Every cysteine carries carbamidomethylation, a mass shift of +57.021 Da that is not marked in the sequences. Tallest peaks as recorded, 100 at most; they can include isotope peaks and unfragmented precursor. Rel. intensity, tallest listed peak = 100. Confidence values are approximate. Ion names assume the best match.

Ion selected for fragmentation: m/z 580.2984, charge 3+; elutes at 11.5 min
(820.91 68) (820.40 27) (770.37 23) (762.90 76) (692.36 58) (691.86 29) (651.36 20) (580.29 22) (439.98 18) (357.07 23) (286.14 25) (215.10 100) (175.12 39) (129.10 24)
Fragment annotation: 175.12 y1, 215.10 b2, 286.14 b3, 580.29 parent^3+, 691.86 y12^2+, 762.90 y14^2+, 820.40 y15^2+
Proposed sequence: VDAATEAAPRPERAER (90%)
Modifications: none
Calculated monoisotopic mass: 1737.8758 Da
Share of listed intensity explained: 58%
Cleavages seen: 5 of 15
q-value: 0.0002
Neutral mass: 1737.873 Da

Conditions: Sample: Caulobacter vibrioides. Conditions of this sample: strain: NA1000 derivative; material: cells; extract: anti-FLAG co-immunoprecipitation after formaldehyde crosslinking. Proteins were cut into peptides with trypsin. Peptides were fragmented with HCD and the spectra were recorded on Q Exactive Plus.